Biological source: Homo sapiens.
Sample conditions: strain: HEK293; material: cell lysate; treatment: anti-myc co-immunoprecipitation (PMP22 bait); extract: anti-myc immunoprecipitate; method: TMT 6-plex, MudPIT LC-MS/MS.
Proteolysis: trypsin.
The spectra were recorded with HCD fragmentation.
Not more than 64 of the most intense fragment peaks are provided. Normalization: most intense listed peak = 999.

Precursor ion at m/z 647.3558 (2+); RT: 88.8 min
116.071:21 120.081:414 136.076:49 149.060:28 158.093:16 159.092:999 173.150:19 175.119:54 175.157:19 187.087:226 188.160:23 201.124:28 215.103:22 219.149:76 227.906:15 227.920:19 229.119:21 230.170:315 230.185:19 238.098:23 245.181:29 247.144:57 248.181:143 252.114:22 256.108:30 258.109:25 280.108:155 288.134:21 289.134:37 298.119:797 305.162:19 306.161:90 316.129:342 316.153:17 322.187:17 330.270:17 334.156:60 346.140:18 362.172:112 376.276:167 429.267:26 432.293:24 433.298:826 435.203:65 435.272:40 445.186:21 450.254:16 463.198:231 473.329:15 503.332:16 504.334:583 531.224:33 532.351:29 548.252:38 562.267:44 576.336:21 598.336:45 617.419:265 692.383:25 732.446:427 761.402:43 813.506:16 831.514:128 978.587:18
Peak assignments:
| m/z | ion |
|---|---|
| 376.28 | y1 |
| 433.30 | y2 |
| 504.33 | y3 |
| 617.42 | y4 |
| 732.45 | y5 |
| 831.51 | y6 |
| 978.59 | y7 |
| 316.13 | b2 |
| 463.20 | b3 |
| 562.27 | b4 |
| 813.51 | y6-H2O |
| 298.12 | b2-H2O |
| 445.19 | b3-H2O |
| 288.13 | a2 |
| 435.20 | a3 |
| 201.12 | int(DL-CO) |
| 215.10 | int(VD) |
| 219.15 | int(FV-CO) |
| 229.12 | int(DL) |
| 247.14 | int(FV) |
| 306.16 | int(WF-CO) |
| 334.16 | int(WF) |
| 362.17 | int(FVD) |
| 548.25 | int(WFVD) |
| 120.08 | F immonium |
| 159.09 | W immonium |
| 230.17 | whole tag |
ID: (+42.01)-SWFVDLAGK(+229.16) (confidence 99%)
PTMs: acetylation on the N-terminus and a TMT 6/10/11-plex tag on K9
Molecular formula: C59[13C]4H93N12[15N]O16
Theoretical neutral mass: 1292.6968 Da
Mass error: +0.2 ppm
Backbone bonds with an ion: 7 of 8
Neutral mass: 1292.697 Da
Order not shown by the fragments: S1-W2